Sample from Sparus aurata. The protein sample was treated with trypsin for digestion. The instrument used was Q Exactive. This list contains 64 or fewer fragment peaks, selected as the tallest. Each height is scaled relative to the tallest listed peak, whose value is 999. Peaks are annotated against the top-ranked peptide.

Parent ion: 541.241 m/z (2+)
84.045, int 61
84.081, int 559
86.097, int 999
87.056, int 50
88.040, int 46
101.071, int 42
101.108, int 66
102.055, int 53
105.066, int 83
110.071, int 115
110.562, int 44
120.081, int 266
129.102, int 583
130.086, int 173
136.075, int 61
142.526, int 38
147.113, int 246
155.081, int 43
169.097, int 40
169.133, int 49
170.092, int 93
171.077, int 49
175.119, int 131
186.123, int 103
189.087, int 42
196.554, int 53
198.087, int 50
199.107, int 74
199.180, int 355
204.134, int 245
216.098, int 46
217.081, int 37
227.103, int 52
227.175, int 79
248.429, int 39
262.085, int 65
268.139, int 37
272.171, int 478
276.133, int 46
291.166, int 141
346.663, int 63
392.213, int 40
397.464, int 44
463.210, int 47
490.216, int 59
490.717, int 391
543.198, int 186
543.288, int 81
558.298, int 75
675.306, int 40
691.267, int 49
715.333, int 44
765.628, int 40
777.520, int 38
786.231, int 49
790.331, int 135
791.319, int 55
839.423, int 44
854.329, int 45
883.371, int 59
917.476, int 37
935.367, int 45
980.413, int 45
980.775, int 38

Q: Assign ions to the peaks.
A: {"y1": 147.113, "y2": 204.134, "y3": 291.166, "y4": 392.213, "b2": 268.139, "b4": 543.198, "b6": 791.319, "b8": 935.367, "y1-H2O": 129.102, "y1-NH3": 130.086, "y2-H2O": 186.123, "a1": 84.045, "K-NH3 immonium": 84.081, "D immonium": 88.040, "Q immonium": 101.071, "K immonium": 101.108, "F immonium": 120.081}

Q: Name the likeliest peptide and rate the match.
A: (pyro)-QRC(cam)DFTSGK
Posterior probability: 99%